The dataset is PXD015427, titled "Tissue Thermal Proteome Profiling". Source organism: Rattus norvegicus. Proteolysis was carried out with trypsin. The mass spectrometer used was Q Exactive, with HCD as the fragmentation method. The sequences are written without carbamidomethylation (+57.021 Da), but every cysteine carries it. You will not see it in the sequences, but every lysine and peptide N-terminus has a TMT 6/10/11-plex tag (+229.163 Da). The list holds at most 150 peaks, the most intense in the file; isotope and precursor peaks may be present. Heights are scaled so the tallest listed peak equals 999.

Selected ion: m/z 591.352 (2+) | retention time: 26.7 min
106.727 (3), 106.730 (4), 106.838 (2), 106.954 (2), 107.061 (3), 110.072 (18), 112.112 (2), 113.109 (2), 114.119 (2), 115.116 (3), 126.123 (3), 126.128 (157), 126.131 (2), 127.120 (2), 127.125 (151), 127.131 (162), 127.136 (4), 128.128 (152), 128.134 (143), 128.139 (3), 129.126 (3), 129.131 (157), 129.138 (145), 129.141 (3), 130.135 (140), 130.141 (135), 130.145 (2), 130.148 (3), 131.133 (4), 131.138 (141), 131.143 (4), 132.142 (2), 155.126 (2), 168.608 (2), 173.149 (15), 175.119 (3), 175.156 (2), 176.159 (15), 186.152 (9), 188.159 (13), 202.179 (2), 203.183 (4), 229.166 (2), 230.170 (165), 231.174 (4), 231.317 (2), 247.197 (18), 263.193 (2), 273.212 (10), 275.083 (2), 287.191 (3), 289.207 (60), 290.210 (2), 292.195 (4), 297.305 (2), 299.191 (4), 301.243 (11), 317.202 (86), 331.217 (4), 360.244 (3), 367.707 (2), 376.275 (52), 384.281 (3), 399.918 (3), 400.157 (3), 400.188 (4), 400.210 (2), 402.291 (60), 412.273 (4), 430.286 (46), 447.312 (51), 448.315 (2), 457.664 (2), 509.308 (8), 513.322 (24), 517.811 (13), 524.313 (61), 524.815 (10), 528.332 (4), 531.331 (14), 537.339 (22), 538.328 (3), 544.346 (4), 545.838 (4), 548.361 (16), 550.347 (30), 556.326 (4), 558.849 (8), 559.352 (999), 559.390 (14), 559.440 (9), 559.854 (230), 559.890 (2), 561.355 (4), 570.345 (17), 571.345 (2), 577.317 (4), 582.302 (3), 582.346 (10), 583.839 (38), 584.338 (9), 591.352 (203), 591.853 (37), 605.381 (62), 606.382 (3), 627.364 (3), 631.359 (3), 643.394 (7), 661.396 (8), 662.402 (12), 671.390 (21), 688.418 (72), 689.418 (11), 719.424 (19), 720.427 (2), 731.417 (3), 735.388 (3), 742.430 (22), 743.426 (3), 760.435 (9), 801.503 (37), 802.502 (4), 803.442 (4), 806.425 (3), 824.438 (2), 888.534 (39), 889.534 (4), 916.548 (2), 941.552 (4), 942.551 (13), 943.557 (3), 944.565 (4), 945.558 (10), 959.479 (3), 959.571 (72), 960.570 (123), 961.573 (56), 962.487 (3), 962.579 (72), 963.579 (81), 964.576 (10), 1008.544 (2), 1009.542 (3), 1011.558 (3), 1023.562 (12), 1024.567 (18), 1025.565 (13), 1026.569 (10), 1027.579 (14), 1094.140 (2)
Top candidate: SLM(ox)GTAK
ID confidence: very strong, 99%
PTMs: oxidation on M3
Cleavages seen: 6 of 6
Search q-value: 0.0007
Protein's organism: Rattus norvegicus
Measured neutral mass: 1180.689 Da
Order not fixed by the main ion series: none
Peak identities:
126.123 tag reporter
126.128 tag reporter
126.131 tag reporter
127.120 tag reporter
127.125 tag reporter
127.131 tag reporter
127.136 tag reporter
128.128 tag reporter
128.134 tag reporter
128.139 tag reporter
129.126 tag reporter
129.131 tag reporter
129.138 tag reporter
129.141 tag reporter
130.135 tag reporter
130.141 tag reporter
130.145 tag reporter
130.148 tag reporter
131.133 tag reporter
131.138 tag reporter
131.143 tag reporter
132.142 tag reporter iso1
230.170 cleaved tag
231.174 cleaved tag iso1
289.207 a(1)+
290.210 a(1)+ iso1
317.202 b(1)+
367.707 y(5)-H2O++
376.275 y(1)+
402.291 a(2)+
412.273 b(2)-H2O+
430.286 b(2)+
447.312 y(2)+
448.315 y(2)+ iso1
513.322 b(3)-CH4SO+
531.331 y(3)-NH3+
548.361 y(3)+
559.352 precursor-CH4SO++
559.854 precursor-CH4SO++ iso1
570.345 b(4)-CH4SO+
571.345 b(4)-CH4SO+ iso1
577.317 b(3)+
582.346 precursor-H2O++
591.352 precursor++
591.853 precursor++ iso1
605.381 y(4)+
606.382 y(4)+ iso1
671.390 b(5)-CH4SO+
688.418 y(5)-CH4SO+
689.418 y(5)-CH4SO+ iso1
735.388 b(5)+
742.430 b(6)-CH4SO+
801.503 y(6)-CH4SO+
802.502 y(6)-CH4SO+ iso1
806.425 b(6)+